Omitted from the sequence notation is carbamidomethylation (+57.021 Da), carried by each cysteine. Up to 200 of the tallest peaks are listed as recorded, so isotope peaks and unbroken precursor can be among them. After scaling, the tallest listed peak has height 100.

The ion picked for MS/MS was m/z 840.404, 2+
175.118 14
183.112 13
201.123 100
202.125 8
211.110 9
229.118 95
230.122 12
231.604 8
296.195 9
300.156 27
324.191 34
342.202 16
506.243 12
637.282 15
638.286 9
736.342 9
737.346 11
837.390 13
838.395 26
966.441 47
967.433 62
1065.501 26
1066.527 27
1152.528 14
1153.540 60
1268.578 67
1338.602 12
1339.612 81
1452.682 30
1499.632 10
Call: EVIADSVETVMMAER
Estimated probability: 0.99
Also possible: none found
PTMs: none
Elemental formula: C69H118N18O26S2
Explained intensity: 54%
Neutral mass: 1678.793 Da
Order not fixed by the main ion series: E1-V2, A4-D5, M12-E14
Matched peaks:
| m/z | ion |
|---|---|
| 201.123 | a2+ |
| 229.118 | b2+ |
| 966.441 | y8+ |
| 324.191 | b3-H2O+ |
| 300.156 | int IAD |
| 1065.501 | y9+ |
| 342.202 | b3+ |
| 637.282 | y5+ |
| 1152.528 | y10+ |
| 175.118 | y1+ |
| 837.390 | y7+ |
| 1338.602 | y12+ |
| 506.243 | y4+ |
| 230.122 | b2+ 13C |
| 736.342 | y6+ |
| 211.110 | b2-H2O+ |
| 638.286 | y5+ 13C |
| 202.125 | a2+ 13C |

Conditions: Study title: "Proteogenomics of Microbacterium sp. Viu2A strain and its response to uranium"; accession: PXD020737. Organism: Microbacterium sp. Conditions of this sample: strain: Viu2A. Peptides were generated by digestion with trypsin. These spectra were measured on Q Exactive HF.